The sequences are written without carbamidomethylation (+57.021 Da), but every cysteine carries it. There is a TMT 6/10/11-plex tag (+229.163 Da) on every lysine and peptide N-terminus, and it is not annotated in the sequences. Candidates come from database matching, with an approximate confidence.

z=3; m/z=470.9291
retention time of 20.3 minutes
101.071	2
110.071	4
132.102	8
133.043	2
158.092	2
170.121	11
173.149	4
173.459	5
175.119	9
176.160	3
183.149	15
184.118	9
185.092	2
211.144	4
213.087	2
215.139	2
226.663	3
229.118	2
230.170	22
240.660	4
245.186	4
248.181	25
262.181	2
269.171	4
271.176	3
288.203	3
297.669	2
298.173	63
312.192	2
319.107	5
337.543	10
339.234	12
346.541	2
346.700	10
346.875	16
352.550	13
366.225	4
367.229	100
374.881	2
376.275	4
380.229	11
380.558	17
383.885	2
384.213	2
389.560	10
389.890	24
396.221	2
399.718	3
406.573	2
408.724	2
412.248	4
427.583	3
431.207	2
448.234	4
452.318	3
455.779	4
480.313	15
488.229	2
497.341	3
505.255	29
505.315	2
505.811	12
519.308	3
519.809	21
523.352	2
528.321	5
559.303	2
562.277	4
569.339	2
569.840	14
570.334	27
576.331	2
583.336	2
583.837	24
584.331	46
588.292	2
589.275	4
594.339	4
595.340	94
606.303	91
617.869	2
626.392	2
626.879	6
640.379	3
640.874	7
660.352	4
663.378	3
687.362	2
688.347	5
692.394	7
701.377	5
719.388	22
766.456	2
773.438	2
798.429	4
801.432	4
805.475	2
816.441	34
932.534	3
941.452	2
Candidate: HIDPLTGCLR
Reliability: almost certain, 99%
Modifications: only the fixed ones
Formula: C58[13C]4H104N17[15N]O17S
Precursor mass error: +0.2 ppm
Backbone bonds with an ion: 9 of 9
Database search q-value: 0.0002
Order not shown by the fragments: none
Peaks accounted for: {"175.119": "y1", "288.203": "y2", "448.234": "y3", "505.255": "y4", "606.303": "y5", "719.388": "y6", "816.441": "y7", "408.724": "y7++", "367.229": "b1", "184.118": "b1++", "480.313": "b2", "240.660": "b2++", "595.340": "b3", "298.173": "b3++", "692.394": "b4", "346.700": "b4++", "805.475": "b5", "158.092": "y1-NH3", "271.176": "y2-NH3", "431.207": "y3-NH3", "488.229": "y4-NH3", "588.292": "y5-H2O", "589.275": "y5-NH3", "701.377": "y6-H2O", "798.429": "y7-H2O", "399.718": "y7-H2O++", "339.234": "a1", "452.318": "a2", "183.149": "internal PL-CO", "185.092": "internal DP-CO", "211.144": "internal PL", "213.087": "internal DP", "215.139": "internal LT", "229.118": "internal ID", "312.192": "internal PLT", "319.107": "internal TGC", "110.071": "imm H", "133.043": "imm C(cam)", "230.170": "intact tag"}

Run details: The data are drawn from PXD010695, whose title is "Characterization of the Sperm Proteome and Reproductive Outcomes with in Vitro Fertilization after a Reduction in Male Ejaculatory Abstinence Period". The sample was prepared from Homo sapiens. The sample: material: sperm from semen; clinical group: normal. The digestion used trypsin. Instrument: Orbitrap Fusion (fragmentation by HCD).